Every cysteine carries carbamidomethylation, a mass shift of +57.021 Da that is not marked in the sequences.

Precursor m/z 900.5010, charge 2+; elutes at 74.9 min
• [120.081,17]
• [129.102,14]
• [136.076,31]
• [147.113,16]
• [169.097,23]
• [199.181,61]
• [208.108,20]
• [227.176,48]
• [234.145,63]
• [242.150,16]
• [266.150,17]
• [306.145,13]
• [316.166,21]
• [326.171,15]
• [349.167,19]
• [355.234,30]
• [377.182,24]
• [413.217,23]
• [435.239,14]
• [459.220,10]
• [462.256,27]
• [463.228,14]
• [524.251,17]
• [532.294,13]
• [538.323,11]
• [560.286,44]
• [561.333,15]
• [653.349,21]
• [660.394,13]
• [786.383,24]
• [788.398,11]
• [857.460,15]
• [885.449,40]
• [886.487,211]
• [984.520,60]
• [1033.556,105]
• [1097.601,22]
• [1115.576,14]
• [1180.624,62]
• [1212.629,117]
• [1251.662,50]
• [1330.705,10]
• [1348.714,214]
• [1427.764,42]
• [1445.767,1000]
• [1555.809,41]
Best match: ILQPPAFFPEVVLDSK
Probability: 99%
Theoretical neutral mass: 1798.9869 Da; Explained intensity: 82%; Backbone bonds with an ion: 11 of 15; Neutral mass: 1798.987 Da; Residues whose order the peaks leave open: P9-E10, L13-D14
Matched peaks: 147.113: y(1), 234.145: y(2), 462.256: y(4), 660.394: y(6), 886.487: y(8), 1033.556: y(9), 1180.624: y(10), 1251.662: y(11), 1348.714: y(12), 1445.767: y(13), 227.176: b(2), 355.234: b(3), 129.102: y(1)-18, 435.239: y(8)-17^2, 1330.705: y(12)-18, 1427.764: y(13)-18, 1555.809: y(14)-18, 199.181: a(2), 169.097: int(PA), 242.150: int(LQ), 266.150: int(PPA), 316.166: int(PAF), 326.171: int(PEV), 413.217: int(PPAF), 538.323: int(PEVVL), 560.286: int(PPAFF), 653.349: int(PEVVLD), 120.081: F immonium

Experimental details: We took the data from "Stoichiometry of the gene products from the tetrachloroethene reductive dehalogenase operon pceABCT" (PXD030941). Proteins were proteolysed with trypsin. The experiment used Orbitrap Exploris 480 as its mass spectrometer.